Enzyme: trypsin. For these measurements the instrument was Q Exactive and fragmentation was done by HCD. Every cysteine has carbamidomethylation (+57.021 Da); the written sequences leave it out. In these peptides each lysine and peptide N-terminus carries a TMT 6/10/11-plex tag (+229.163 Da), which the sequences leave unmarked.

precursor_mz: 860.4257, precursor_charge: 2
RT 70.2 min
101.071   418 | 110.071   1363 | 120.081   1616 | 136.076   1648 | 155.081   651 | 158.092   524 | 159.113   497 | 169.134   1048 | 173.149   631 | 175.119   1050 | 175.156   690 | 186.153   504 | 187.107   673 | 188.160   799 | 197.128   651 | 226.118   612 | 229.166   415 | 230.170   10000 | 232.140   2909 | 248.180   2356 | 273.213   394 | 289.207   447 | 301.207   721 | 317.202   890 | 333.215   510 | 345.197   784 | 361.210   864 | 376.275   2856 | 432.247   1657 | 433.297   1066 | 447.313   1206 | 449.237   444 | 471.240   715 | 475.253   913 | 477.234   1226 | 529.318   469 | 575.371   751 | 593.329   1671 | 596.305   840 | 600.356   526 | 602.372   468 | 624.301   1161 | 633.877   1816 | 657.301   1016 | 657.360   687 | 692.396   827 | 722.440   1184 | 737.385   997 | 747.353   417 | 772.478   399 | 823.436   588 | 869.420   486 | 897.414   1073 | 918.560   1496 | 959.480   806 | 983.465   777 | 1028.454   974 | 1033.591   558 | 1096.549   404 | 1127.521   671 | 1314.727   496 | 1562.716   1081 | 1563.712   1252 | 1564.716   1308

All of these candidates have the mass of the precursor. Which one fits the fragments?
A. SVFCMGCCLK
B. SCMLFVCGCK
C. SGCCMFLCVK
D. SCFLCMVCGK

D, that is, SCFLCMVCGK.

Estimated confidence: firm, 99%
Peak assignments: imm(F) 120.08, intact tag 230.17, a1 289.21, b1 317.20, y1 376.28, y2 433.30, a2 449.24, b2 477.23, y3 593.33, a3 596.31, b3 624.30, y4 692.40, b4 737.39, y5 823.44, a5 869.42, b5 897.41, y6 983.47, b6 1028.45, y7 1096.55, b7 1127.52